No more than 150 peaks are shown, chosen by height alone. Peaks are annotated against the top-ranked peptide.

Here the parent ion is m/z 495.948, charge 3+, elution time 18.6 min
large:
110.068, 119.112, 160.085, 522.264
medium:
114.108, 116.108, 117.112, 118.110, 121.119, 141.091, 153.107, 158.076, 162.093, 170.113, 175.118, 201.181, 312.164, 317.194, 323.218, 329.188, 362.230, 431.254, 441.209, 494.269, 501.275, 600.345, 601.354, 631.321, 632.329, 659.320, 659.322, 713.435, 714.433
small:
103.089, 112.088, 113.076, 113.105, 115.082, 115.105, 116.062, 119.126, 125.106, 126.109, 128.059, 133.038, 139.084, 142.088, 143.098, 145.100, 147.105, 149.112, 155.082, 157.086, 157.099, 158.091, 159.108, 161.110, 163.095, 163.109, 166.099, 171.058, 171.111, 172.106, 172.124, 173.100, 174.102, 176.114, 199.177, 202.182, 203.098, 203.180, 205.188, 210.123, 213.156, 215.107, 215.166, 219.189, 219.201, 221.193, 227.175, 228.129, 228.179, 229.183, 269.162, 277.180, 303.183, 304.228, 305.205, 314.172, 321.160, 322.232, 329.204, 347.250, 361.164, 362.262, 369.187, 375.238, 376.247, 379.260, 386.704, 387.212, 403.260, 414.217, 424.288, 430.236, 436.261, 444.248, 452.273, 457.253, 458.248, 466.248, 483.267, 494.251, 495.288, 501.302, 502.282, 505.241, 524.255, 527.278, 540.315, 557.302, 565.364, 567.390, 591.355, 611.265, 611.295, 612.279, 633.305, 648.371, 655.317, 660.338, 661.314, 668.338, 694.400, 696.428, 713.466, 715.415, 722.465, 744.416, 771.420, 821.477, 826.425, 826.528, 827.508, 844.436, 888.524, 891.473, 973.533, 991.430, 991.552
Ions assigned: 110.068: Imm-H, 112.088: Imm-R-NH3, 113.105: reporter ion, 114.108: reporter ion, 115.105: reporter ion, 116.108: reporter ion, 117.112: reporter ion, 118.110: reporter ion, 119.112: reporter ion, 121.119: reporter ion, 158.091: y1-NH3, 175.118: y1, 312.164: y3-NH3, 321.160: b3-H2O++, 329.188: y3, 362.230: b1, 386.704: b4++, 430.236: y4, 483.267: y5-H2O, 494.269: a2, 501.275: y5, 502.282: y5 iso1, 522.264: b2, 600.345: y6, 601.354: y6 iso1, 631.321: a3, 632.329: a3 iso1, 659.322: b3, 713.435: y7, 714.433: y7 iso1, 826.528: y8
First choice: [iTRAQ8plex]-GC[Carbamidomethyl]HLLVATPGR selected as M+1
Confidence: 0.90
Also possible: [iTRAQ8plex]-GRSHSRTPQR, probability 0.05
Intensity explained: 46%
Measured neutral mass: 1484.822 Da (M+1 peak)
Order not shown by the fragments: P9-G10

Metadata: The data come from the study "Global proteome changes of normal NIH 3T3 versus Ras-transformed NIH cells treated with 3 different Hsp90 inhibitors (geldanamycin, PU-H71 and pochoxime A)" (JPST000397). The sample was obtained from Mus musculus. Recorded for this sample: material: cultured fibroblast cells; time: 24 h treatment; medium: DMEM with 10% fetal bovine serum; mixed in run: normal NIH-3T3 and Ras-transformed NIH-3T3 cells treated with vehicle (DMSO), geldanamycin, PU-H71 or pochoxime A. Digestion protease: trypsin. Mass spectrometer: TripleTOF 5600.